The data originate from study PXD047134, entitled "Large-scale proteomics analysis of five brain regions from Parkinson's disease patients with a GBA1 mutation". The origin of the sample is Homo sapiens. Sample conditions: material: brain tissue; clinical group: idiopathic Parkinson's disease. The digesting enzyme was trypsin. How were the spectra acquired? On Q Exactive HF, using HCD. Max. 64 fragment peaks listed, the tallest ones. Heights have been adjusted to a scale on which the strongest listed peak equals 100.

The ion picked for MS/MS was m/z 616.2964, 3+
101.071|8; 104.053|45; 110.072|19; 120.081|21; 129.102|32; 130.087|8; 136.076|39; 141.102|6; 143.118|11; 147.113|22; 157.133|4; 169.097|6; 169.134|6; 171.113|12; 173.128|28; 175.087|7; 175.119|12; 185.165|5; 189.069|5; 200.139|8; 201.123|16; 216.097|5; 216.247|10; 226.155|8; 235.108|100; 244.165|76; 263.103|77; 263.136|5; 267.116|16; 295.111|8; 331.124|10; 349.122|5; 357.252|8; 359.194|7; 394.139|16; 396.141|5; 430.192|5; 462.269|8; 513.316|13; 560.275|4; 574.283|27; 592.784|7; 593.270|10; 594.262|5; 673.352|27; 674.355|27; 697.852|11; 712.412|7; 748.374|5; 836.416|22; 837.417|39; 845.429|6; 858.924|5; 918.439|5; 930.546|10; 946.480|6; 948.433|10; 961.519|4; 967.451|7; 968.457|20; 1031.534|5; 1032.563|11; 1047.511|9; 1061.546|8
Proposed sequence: MGYTPLHVGC[Carbamidomethyl]HYGNIK
ID confidence: 90%
Other contenders: nothing close
Mods: carbamidomethylation on C10 | Calculated mass: 1845.8654 Da | Precursor error: +1.0 ppm | Intensity explained: 21% | Bonds covered: 7 of 15 | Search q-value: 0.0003 | Taxon: Homo sapiens | Precursor neutral mass: 1845.867 Da | Order not fixed by the main ion series: M1-G2, P5-L6, G9-I15
What each peak is:
101.071|8 [unknown]; 104.053|45 [immonium M]; 110.072|19 [immonium H]; 120.081|21 [unknown]; 129.102|32 [y1-H2O]; 130.087|8 [y1-NH3]; 136.076|39 [immonium Y]; 141.102|6 [unknown]; 143.118|11 [unknown]; 147.113|22 [y1]; 157.133|4 [unknown]; 169.097|6 [unknown]; 169.134|6 [unknown]; 171.113|12 [unknown]; 173.128|28 [unknown]; 175.087|7 [unknown]; 175.119|12 [unknown]; 185.165|5 [unknown]; 189.069|5 [b2]; 200.139|8 [unknown]; 201.123|16 [unknown]; 216.097|5 [unknown]; 216.247|10 [unknown]; 226.155|8 [unknown]; 235.108|100 [unknown]; 244.165|76 [unknown]; 263.103|77 [unknown]; 263.136|5 [unknown]; 267.116|16 [unknown]; 295.111|8 [unknown]; 331.124|10 [unknown]; 349.122|5 [unknown]; 357.252|8 [unknown]; 359.194|7 [unknown]; 394.139|16 [unknown]; 396.141|5 [unknown]; 430.192|5 [unknown]; 462.269|8 [unknown]; 513.316|13 [unknown]; 560.275|4 [unknown]; 574.283|27 [unknown]; 592.784|7 [y10^2+]; 593.270|10 [unknown]; 594.262|5 [unknown]; 673.352|27 [unknown]; 674.355|27 [unknown]; 697.852|11 [y12^2+]; 712.412|7 [unknown]; 748.374|5 [y13^2+]; 836.416|22 [unknown]; 837.417|39 [unknown]; 845.429|6 [unknown]; 858.924|5 [unknown]; 918.439|5 [unknown]; 930.546|10 [unknown]; 946.480|6 [unknown]; 948.433|10 [y8]; 961.519|4 [unknown]; 967.451|7 [unknown]; 968.457|20 [unknown]; 1031.534|5 [unknown]; 1032.563|11 [unknown]; 1047.511|9 [y9]; 1061.546|8 [unknown]
Probably mixed in: DFMYVSQDPK [z=2] - y2 244.165, b2 263.103, y3 359.194, b3 394.139, y5 574.283, y6 673.352, y7 836.416, y8 967.451